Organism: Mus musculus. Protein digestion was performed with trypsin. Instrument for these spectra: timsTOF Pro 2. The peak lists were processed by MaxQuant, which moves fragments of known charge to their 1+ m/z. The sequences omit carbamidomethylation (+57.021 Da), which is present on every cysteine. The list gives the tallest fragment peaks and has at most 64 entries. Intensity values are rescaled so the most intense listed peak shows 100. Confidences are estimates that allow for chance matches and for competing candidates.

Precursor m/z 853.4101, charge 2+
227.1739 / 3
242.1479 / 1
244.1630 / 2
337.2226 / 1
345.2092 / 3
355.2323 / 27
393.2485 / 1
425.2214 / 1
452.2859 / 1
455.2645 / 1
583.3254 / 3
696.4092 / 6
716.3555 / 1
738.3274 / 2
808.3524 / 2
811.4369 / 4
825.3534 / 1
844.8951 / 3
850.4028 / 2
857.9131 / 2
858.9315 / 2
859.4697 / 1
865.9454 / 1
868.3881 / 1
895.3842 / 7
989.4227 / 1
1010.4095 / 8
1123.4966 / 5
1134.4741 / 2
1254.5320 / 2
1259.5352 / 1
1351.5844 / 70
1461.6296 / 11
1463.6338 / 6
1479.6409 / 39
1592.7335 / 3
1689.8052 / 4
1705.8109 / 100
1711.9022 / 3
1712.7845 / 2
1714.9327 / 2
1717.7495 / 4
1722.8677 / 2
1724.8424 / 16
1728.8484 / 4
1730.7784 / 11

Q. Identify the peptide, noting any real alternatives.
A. ILQPMLDSSCSETPK - firm, 99%

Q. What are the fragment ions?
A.
1705.8109 → parent
1351.5844 → y12
1479.6409 → y13
355.2323 → b3
1461.6296 → y13-H2O
1010.4095 → y9
895.3842 → y8
696.4092 → b6
1123.4966 → y10
811.4369 → b7
1592.7335 → y14
583.3254 → b5
844.8951 → parent-NH3++
227.1739 → b2
345.2092 → y3
244.1630 → y2
808.3524 → y7
1254.5320 → y11
452.2859 → b4
242.1479 → internal-LQ
337.2226 → b3-H2O

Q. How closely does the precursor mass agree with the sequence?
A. Theoretical m/z 853.4104; mass error -0.4 ppm.

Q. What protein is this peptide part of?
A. Homeobox protein PKNOX1 (Pknox1, O70477), residues 317 to 331.

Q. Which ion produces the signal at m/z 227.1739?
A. The ion b2 accounts for m/z 227.1739: the first 2 residues (IL), charge 1+.

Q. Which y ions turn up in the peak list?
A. y2, y3, y7, y8, y9, y10, y11, y12, y13 and y14.